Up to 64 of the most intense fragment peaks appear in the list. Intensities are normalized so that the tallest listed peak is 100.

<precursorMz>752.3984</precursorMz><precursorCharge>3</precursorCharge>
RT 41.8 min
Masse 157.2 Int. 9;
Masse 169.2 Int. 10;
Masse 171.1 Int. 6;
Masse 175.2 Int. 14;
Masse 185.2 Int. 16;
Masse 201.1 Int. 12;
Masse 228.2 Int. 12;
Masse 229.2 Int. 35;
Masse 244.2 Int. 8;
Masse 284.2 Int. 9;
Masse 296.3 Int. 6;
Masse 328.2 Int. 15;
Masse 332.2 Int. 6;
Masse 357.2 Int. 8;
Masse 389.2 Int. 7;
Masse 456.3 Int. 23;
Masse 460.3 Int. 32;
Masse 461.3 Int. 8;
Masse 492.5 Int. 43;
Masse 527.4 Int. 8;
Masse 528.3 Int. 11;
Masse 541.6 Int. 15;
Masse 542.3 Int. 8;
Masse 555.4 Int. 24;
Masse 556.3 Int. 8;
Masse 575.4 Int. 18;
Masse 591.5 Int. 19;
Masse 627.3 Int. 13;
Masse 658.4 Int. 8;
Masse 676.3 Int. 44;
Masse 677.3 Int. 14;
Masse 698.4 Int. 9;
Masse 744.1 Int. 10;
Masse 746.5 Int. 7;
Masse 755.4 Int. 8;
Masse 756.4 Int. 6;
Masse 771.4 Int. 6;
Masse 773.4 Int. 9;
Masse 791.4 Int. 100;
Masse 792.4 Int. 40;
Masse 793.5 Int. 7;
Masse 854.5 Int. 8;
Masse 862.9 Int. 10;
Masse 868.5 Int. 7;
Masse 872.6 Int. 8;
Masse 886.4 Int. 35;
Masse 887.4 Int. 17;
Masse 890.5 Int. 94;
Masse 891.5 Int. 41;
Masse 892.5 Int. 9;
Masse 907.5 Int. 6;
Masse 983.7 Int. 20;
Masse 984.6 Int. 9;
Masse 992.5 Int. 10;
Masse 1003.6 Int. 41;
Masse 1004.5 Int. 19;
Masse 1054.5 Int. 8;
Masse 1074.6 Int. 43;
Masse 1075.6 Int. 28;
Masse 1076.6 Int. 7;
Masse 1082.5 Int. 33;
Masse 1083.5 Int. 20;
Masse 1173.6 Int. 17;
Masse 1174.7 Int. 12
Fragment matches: y1-H2O at 157.2 | y1 at 175.2 | a2 at 201.1 | b2 at 229.2 | b3 at 328.2 | y3 at 389.2 | b4 at 456.3 | y4 at 460.3 | y4+i at 461.3 | b9²⁺ at 492.5 | a5 at 527.4 | b5 at 555.4 | b5+i at 556.3 | y5 at 575.4 | b11²⁺ at 591.5 | b12²⁺ at 627.3 | y6-H2O at 658.4 | y6 at 676.3 | y6+i at 677.3 | precursor-H2O³⁺ at 746.5 | b7 at 771.4 | y7-H2O at 773.4 | y7 at 791.4 | y7+i at 792.4 | b8-H2O at 868.5 | y8-H2O at 872.6 | b8 at 886.4 | b8+i at 887.4 | y8 at 890.5 | y8+i at 891.5 | y9 at 1003.6 | y9+i at 1004.5 | y10 at 1074.6 | y10+i at 1075.6 | b10 at 1082.5 | b10+i at 1083.5 | y11 at 1173.6 | y11+i at 1174.7
Call: VEVQVSEDPVVALVDTDATLR (99%)
PTMs: none
Formula: C97H163N25O36
Calculated monoisotopic mass: 2254.1693 Da
Mass error: +1.8 ppm
Share of listed intensity explained: 79%
Specificity: one end was not made by the enzyme

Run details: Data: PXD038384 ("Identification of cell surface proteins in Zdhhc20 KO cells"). The sample material stems from Mus musculus. Sample conditions: material: pancreatic cancer cells; genotype: wild type (parental); extract: cell surface biotinylation enrichment. Proteins were digested with trypsin. Instrument: Orbitrap Fusion Lumos; fragmentation: HCD. Fragments were measured at unit resolution, so match them within 0.5 m/z.